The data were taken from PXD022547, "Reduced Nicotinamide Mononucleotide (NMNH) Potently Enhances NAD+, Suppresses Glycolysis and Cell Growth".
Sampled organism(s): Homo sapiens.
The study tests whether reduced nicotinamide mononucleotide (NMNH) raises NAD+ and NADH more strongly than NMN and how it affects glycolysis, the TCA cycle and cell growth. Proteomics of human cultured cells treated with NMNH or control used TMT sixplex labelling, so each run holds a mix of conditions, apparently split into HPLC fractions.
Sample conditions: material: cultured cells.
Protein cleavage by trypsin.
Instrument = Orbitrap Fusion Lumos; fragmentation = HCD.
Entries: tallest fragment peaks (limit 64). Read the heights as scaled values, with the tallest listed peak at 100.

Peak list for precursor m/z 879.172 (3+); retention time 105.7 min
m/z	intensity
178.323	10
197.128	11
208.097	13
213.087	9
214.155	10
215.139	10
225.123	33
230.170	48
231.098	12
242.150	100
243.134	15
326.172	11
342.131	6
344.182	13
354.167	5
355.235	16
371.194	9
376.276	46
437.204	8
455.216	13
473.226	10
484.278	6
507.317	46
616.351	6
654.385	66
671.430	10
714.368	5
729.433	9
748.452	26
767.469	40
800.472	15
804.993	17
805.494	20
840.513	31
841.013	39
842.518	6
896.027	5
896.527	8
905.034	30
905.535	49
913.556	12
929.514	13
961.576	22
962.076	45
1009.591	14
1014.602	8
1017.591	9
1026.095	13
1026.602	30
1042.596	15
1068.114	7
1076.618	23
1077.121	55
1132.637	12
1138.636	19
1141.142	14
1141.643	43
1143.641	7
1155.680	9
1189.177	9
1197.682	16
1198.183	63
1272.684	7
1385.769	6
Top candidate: LQLETEIEALK(+229.16)EELLFMK(+229.16)
Match probability: 99%
Molecular formula: C115[13C]8H205N23[15N]2O35S
Share of listed intensity explained: 79%
Bond coverage: 15 of 17
Source protein: Keratin, type I cytoskeletal 18 (KRT18, P05783)
Protein positions: 197-214
Species: Homo sapiens
Residues whose order the peaks leave open: L1-Q2, E13-L14
Assigned peaks:
178.323	10	unassigned
197.128	11	unassigned
208.097	13	unassigned
213.087	9	ET-H2O internal
214.155	10	a2
215.139	10	LE-CO internal
225.123	33	b2-NH3
230.170	48	intact tag
231.098	12	ET internal
242.150	100	b2
243.134	15	LE internal
326.172	11	LET-H2O internal
342.131	6	unassigned
344.182	13	LET internal
354.167	5	unassigned
355.235	16	b3
371.194	9	QLE internal
376.276	46	y1
437.204	8	unassigned
455.216	13	unassigned
473.226	10	LETE internal
484.278	6	b4
507.317	46	y2
616.351	6	K(+229.16)EE internal
654.385	66	y3
671.430	10	EALK(+229.16) internal
714.368	5	b6
729.433	9	LK(+229.16)EE internal
748.452	26	y8(2+)
767.469	40	y4
800.472	15	unassigned
804.993	17	y9(2+)
805.494	20	y9(2+) M+1
840.513	31	y10(2+)
841.013	39	y10(2+) M+1
842.518	6	unassigned
896.027	5	y11-H2O(2+)
896.527	8	y11-NH3(2+)
905.034	30	y11(2+)
905.535	49	y11(2+) M+1
913.556	12	unassigned
929.514	13	unassigned
961.576	22	y12(2+)
962.076	45	y12(2+) M+1
1009.591	14	y6
1014.602	8	unassigned
1017.591	9	y13-NH3(2+)
1026.095	13	y13(2+)
1026.602	30	y13(2+) M+1
1042.596	15	unassigned
1068.114	7	y14-NH3(2+)
1076.618	23	y14(2+)
1077.121	55	y14(2+) M+1
1132.637	12	y15-NH3(2+)
1138.636	19	y7
1141.142	14	y15(2+)
1141.643	43	unassigned
1143.641	7	unassigned
1155.680	9	unassigned
1189.177	9	y16-NH3(2+)
1197.682	16	y16(2+)
1198.183	63	unassigned
1272.684	7	unassigned
1385.769	6	unassigned